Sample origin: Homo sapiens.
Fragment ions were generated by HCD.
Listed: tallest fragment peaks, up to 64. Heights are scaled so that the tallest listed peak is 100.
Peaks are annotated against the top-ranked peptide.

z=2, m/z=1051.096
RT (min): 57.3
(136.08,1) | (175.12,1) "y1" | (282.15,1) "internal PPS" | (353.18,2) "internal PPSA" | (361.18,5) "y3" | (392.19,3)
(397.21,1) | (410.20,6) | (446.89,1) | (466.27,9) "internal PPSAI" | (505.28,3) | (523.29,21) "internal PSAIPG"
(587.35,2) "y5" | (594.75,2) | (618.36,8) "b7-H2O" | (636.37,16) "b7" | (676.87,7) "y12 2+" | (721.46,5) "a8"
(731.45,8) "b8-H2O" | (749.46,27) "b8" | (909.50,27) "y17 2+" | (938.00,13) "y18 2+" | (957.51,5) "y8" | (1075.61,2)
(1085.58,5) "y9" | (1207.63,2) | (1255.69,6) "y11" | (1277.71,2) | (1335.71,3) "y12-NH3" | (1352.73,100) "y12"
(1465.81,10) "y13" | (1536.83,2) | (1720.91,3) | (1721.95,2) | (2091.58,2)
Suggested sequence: LLGPPSAIPGLQNQQLLGER
Conf.: 99%
Modified residues: none
Elemental formula: C93H157N27O28
Calculated mass: 2100.1691 Da
Share of listed intensity explained: 90%
Cleavages seen: 10 of 19
Neutral mass: 2100.177 Da
Order not shown by the fragments: P4-A7, G10-L11, N13-Q15, G18-E19